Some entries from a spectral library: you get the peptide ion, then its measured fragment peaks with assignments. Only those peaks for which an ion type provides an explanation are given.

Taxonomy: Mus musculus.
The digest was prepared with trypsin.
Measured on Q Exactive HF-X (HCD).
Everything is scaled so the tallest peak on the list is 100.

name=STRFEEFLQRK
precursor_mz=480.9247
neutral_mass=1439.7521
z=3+
ProductMz,int,assignment
101.071,18,Imm-Q
102.055,19,Imm-E
120.081,100,Imm-F
129.102,42,y1-H2O
130.087,21,y1-NH3
147.113,35,y1
272.682,5,y4++
346.215,8,y5++
431.273,25,y3
544.357,25,y4
621.296,14,b5
691.431,10,y5
750.340,27,b6
897.401,11,b7
$$$$
Reliability: very high

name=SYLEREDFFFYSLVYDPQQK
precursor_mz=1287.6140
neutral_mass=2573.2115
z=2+
ProductMz,int,assignment
226.118,11,int PQ
251.103,1,b2
257.127,2,int QQ
257.161,6,y2-H2O
258.143,8,y2-NH3
275.171,13,y2
354.177,11,int PQQ
385.217,2,y3-H2O
386.206,4,y3-NH3
403.230,2,y3
469.205,1,int DPQQ
482.272,3,y4-H2O
483.258,7,y4-NH3
500.283,100,y4
597.296,1,y5-H2O
598.288,3,y5-NH3
615.311,10,y5
649.330,2,b5
761.342,1,b6-NH3
778.372,12,b6
877.440,7,y7
893.399,13,b7
990.517,3,y8
1040.453,4,b8
1060.540,1,y9-NH3
1077.560,6,y9
1159.548,2,a9
1187.539,6,b9
1240.607,3,y10
1241.615,5,y10 13C
1279.110,3,prec-NH3++
1334.608,6,b10
1335.615,7,b10 13C
1387.669,2,y11
1388.682,3,y11 13C
1497.674,5,b11
1498.671,8,b11 13C
1584.698,3,b12
1585.713,5,b12 13C
1697.794,4,b13
1796.874,9,b14
1931.931,2,a15
1959.944,4,b15
2057.927,2,b16-NH3
2074.917,24,b16
$$$$
Reliability: very high

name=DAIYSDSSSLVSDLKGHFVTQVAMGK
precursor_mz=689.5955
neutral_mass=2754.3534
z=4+
ProductMz,int,assignment
201.123,9,int SL
203.066,27,int SD
204.134,39,y2
223.108,43,int YS-CO
249.160,37,int IY-CO
251.103,26,int YS
272.089,15,int SDS-H2O
272.160,20,a3
277.156,12,int IY
290.098,16,int SDS
300.156,68,b3
335.175,33,y3
348.118,13,int YSD-H2O
366.130,16,int YSD
406.211,38,y4
505.282,14,y5
633.332,10,y6
651.855,14,y12++
708.394,22,y13++
734.389,41,y7
736.041,8,y21+++
765.052,15,y22+++
800.422,12,y15-H2O++
809.426,100,y15++
819.409,17,y23+++
833.460,26,y8
850.438,9,y16-NH3++
858.959,86,y16++
915.501,53,y17++
959.019,55,y18++
980.519,32,y9
1002.532,41,y19++
1046.047,45,y20++
1103.565,48,y21++
1117.590,13,y10
1138.552,9,y22-NH3++
1147.087,46,y22++
1174.604,44,y11
1302.708,12,y12
1617.848,13,y15
$$$$
Reliability: very high